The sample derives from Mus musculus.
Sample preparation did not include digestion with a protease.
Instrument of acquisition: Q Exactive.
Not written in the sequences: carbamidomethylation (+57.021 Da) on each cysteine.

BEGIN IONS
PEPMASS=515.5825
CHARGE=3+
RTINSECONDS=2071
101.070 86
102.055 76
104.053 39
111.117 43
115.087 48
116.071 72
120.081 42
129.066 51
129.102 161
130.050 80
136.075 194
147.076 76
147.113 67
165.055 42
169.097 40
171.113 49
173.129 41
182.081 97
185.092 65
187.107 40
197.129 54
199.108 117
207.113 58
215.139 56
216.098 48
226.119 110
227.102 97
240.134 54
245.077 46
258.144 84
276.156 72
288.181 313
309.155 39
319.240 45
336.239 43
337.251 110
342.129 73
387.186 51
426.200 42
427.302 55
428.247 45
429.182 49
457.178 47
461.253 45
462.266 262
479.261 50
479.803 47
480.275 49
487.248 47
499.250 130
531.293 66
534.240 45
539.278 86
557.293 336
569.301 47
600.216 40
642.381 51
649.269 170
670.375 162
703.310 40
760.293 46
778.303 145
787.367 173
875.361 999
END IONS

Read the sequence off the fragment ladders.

The precursor appears at m/z 515.5825 with charge 3+; its neutral mass is 1543.726 Da.

The y-ion series, read from the C-terminus, with a start of 19.018 (water plus a proton):
y1 147.113: +128.095 = K
y2 276.156: +129.043 = E
y4 534.240: +258.084 = a gap consistent with E + E
y5 649.269: +115.029 = D
y6 778.303: +129.034 = E
y7 875.361: +97.058 = P
What remains between the final y ion and the whole peptide (MH+)? 669.37 = a stretch that the mass alone does not identify

b ions: N-terminus first, starting mass one proton (1.007):
b2 258.144: +257.137 = perhaps E + K, or R + T (order unknown)
b4 428.247: +170.103 = perhaps A + V, or G + L/I (order unknown)
b5 557.293: +129.046 = E
b6 670.375: +113.082 = L/I

Result: [gap 257.137][gap 170.103]ELPED[gap 258.084]EK, incomplete where a mass is shown. Mass does not tell L from I, so L stands for either.

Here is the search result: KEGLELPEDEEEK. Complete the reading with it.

Gap 257.137 -> KE (257.138)
Gap 170.103 -> GL (170.106)
Gap 258.084 -> EE (258.085)
The peptide's calculated mass is 1543.725 Da.

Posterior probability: 0.99
Interpreted peaks:
875.361: y7
557.293: b5
649.269: y5
670.375: b6
129.102: y1-18
778.303: y6
539.278: b5-18
258.144: b2
102.055: immonium E
342.129: internal-PED
276.156: y2
147.113: y1
240.134: b2-18
642.381: a6
387.186: y3-18
429.182: y7-18^2+
760.293: y6-18
428.247: b4
534.240: y4
600.216: internal-PEDEE